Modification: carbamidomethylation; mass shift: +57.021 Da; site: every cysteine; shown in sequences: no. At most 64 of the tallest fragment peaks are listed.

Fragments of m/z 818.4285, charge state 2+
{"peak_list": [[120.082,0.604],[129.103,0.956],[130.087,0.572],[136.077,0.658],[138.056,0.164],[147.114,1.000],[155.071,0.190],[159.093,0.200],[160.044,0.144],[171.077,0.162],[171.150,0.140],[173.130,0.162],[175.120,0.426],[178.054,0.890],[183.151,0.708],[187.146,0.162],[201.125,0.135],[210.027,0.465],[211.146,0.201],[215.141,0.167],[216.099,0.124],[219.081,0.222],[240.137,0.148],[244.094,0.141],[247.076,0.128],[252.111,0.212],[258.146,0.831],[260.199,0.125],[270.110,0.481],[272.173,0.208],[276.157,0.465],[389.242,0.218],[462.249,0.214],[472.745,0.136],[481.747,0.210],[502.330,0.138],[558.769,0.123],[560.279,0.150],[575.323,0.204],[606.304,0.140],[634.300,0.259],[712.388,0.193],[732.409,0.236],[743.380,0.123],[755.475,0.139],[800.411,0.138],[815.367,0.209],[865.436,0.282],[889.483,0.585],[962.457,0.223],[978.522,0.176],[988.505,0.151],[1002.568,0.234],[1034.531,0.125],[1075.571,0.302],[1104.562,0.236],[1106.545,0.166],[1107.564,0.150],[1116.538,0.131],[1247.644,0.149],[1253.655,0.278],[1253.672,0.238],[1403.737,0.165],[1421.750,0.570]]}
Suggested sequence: GDPIGGHIHSYLLEK
Chance of being right: 99%
Mods: none
Formula: C74H114N20O22
Cleavages seen: 9 of 14
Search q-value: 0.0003
Source protein: Unconventional myosin-Ig (MYO1G, B0I1T2)
Protein positions: 174-188
Neutral mass: 1634.842 Da
Residues whose order the peaks leave open: G1-D2, G5-H7, H9-Y11
Explained peaks: y1 (147.114); y2 (276.157); y3 (389.242); y4 (502.330); y7 (889.483); y8 (1002.568); y11 (1253.672); y13^2+ (732.409); b3 (270.110); b7 (634.300); y1-H2O (129.103); y1-NH3 (130.087); y2-H2O (258.146); b11-H2O (1116.538); b11-H2O^2+ (558.769); a7 (606.304); GGH internal (252.111); PIGGH internal (462.249); immonium Y (136.077)

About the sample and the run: The sample derives from Homo sapiens. Sample details: strain: Jurkat clone E6-1; material: cells; medium: RPMI-1640 with 10% FBS. Digestion of the proteins employed trypsin. Analysis was carried out on Q Exactive. Multiply charged fragments may be listed at their singly charged m/z, since the data were charge-deconvoluted.